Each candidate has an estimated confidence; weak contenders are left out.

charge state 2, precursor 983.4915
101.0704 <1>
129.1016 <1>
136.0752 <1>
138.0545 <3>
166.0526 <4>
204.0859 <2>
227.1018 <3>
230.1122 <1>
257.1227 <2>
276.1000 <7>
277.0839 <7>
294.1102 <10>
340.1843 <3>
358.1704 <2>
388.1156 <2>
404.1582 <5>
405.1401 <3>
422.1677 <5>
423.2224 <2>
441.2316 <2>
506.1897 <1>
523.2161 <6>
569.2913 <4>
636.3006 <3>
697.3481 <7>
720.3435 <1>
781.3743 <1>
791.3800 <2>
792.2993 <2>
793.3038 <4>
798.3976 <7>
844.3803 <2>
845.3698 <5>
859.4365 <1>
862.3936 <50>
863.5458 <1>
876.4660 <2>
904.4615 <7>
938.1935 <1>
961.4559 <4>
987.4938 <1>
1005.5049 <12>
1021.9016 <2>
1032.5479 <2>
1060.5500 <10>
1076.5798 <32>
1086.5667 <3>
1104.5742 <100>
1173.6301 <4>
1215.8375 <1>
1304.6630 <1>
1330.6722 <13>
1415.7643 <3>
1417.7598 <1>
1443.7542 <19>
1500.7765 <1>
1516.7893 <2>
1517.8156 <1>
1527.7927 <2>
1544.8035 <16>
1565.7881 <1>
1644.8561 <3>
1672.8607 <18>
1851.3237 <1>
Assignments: 166.0526 [y(1)]; 294.1102 [y(2)]; 422.1677 [y(3)]; 523.2161 [y(4)]; 636.3006 [y(5)]; 862.3936 [y(7)]; 961.4559 [y(8)]; 1565.7881 [y(13)]; 720.3435 [b(6)]; 791.3800 [b(7)]; 904.4615 [b(8)]; 1005.5049 [b(9)]; 1104.5742 [b(10)]; 1330.6722 [b(12)]; 1443.7542 [b(13)]; 1544.8035 [b(14)]; 1672.8607 [b(15)]; 230.1122 [y(2)-CH4SO]; 276.1000 [y(2)-H2O]; 277.0839 [y(2)-NH3]; 358.1704 [y(3)-CH4SO]; 404.1582 [y(3)-H2O]; 405.1401 [y(3)-NH3]; 506.1897 [y(4)-NH3]; 798.3976 [y(7)-CH4SO]; 844.3803 [y(7)-H2O]; 845.3698 [y(7)-NH3]; 987.4938 [b(9)-H2O]; 1086.5667 [b(10)-H2O]; 876.4660 [a(8)]; 1076.5798 [a(10)]; 1415.7643 [a(13)]; 1644.8561 [a(15)]; 227.1018 [int PE]; 257.1227 [int QQ]; 340.1843 [int PEL]; 441.2316 [int PELT]; 569.2913 [int PELTQ]; 697.3481 [int PELTQQ]; 101.0704 [immonium Q]; 136.0752 [immonium Y]
Peptide matches:
#1 GSQQYRALTVPELTQQM[Oxidation] 99%
Molecular formula: C83H136N24O29S; Error: +3.0 ppm; Intensity explained: 88%; Bond coverage: 11 of 16; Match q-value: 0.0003; Order not fixed by the main ion series: G1-Q4, Y5-R6, P11-E12

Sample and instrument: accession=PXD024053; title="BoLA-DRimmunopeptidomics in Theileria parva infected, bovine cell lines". The specimen is from Bos taurus. Which protease was used? None; the peptides were measured undigested.